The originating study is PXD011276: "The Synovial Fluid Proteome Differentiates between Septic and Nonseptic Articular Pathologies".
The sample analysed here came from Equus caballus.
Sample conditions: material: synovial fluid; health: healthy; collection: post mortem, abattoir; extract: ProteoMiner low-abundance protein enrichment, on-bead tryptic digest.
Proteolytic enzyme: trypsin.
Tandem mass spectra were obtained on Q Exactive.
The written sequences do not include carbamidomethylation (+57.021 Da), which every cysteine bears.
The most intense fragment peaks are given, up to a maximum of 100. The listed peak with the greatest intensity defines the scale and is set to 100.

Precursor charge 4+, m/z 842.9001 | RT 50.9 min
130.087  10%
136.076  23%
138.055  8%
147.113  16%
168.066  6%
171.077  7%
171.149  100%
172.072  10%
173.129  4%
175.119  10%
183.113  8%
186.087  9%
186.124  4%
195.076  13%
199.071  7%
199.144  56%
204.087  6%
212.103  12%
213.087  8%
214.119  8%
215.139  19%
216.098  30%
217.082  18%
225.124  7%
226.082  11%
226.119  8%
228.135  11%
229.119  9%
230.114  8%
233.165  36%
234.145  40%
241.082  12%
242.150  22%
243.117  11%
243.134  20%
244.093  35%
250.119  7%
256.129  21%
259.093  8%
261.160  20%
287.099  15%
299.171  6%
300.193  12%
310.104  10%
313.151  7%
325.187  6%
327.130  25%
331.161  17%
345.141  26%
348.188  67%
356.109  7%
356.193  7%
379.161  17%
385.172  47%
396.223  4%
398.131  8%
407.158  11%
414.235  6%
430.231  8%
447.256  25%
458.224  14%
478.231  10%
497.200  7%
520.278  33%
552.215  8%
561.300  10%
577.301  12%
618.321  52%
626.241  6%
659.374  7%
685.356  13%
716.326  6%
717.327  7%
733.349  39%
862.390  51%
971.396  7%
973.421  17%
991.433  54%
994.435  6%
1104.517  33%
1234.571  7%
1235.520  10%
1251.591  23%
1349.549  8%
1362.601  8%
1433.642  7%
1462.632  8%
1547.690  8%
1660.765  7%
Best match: VVTNYFSAHDNNANLQTDIFLEEDGNVNSK, almost certain
Elemental formula: C145H218N40O53
Theoretical neutral mass: 3367.5593 Da
Bonds covered: 19 of 29
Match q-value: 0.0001
Protein: Coagulation factor XIII A chain (F13A1, F6UZI2)
Fragment assignments: 147.113 = y1 | 234.145 = y2 | 348.188 = y3 | 447.256 = y4 | 561.300 = y5 | 618.321 = y6 | 733.349 = y7 | 862.390 = y8 | 991.433 = y9 | 1104.517 = y10 | 1251.591 = y11 | 199.144 = b2 | 300.193 = b3 | 414.235 = b4 | 577.301 = b5 | 1362.601 = b12 | 1433.642 = b13 | 717.327 = b13^2+ | 1547.690 = b14 | 1660.765 = b15 | 130.087 = y1-NH3 | 331.161 = y3-NH3 | 430.231 = y4-NH3 | 716.326 = y7-NH3 | 973.421 = y9-H2O | 1234.571 = y11-NH3 | 396.223 = b4-H2O | 994.435 = b18-NH3^2+ | 171.149 = a2 | 172.072 = int(GN) | 186.087 = int(NA) | 186.124 = int(NV-CO) | 199.071 = int(TD-H2O) | 212.103 = int(QT-H2O) | 214.119 = int(NV) | 215.139 = int(LE-CO) | 216.098 = int(TN) | 217.082 = int(TD) | 225.124 = int(LE-H2O) | 228.135 = int(NL) | 229.119 = int(DI) | 230.114 = int(QT) | 233.165 = int(IF-CO) | 241.082 = int(EE-H2O) | 242.150 = int(LQ) | 243.134 = int(LE) | 259.093 = int(EE) | 261.160 = int(IF) | 287.099 = int(DGN) | 299.171 = int(ANL) | 327.130 = int(QTD-H2O) | 345.141 = int(QTD) | 356.193 = int(NLQ) | 379.161 = int(TNY) | 458.224 = int(LQTD) | 478.231 = int(VTNY) | 136.076 = Imm-Y